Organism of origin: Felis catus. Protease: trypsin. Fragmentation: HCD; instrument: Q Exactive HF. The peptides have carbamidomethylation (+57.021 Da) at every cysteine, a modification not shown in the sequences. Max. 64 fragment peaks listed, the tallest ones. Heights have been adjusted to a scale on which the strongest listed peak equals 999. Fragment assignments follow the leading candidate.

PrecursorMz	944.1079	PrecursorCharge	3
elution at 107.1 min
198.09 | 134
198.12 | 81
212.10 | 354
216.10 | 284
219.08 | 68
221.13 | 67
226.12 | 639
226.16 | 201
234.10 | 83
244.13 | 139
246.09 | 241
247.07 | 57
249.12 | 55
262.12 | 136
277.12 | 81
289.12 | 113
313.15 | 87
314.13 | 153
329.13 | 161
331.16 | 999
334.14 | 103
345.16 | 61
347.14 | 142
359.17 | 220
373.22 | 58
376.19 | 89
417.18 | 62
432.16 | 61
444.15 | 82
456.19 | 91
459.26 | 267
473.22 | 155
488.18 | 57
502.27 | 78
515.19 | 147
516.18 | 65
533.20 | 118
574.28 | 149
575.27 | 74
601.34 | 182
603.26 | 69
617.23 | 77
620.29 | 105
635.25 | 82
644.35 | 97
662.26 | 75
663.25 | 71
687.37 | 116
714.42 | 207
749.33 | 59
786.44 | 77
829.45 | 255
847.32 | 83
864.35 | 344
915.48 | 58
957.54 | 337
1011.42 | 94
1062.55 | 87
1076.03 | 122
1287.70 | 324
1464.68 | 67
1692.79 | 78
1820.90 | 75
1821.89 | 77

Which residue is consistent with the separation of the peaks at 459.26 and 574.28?
Observed 115.02, residue mass 115.03, matched to aspartate (D).

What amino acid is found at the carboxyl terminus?
It is serine (S).

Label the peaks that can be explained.
331.16 y(3) +PQS
459.26 y(4) +K
574.28 y(5) +D
687.37 y(6) +I
786.44 y(7) +V
915.48 y(8) +E
1062.55 y(9) +F
1287.70 y(11) +PK
644.35 y(11)^2+
1076.03 y(18)^2+
432.16 b(4)
533.20 b(5) +T
216.10 y(2)-H2O
313.15 y(3)-H2O
314.13 y(3)-NH3
221.13 y(4)-H2O^2+
515.19 b(5)-H2O
662.26 b(6)-H2O
663.25 b(6)-NH3
329.13 int MNT-H2O
347.14 int MNT
359.17 int FPN
373.22 int PKF
473.22 int PNFN
502.27 int PKFE
601.34 int PKFEV
620.29 int PNFNF
714.42 int PKFEVI
749.33 int PNFNFE

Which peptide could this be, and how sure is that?
ADMNTFPNFNFEDPKFEVIDKPQS
How sure: 99%

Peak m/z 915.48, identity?
At m/z 915.48 the ion is y(8), which denotes the last 8 residues (EVIDKPQS), charge 1+.

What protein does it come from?
ATP synthase peripheral stalk subunit F6, mitochondrial (ATP5PF, A0ABI7YEX0), residues 98 to 121.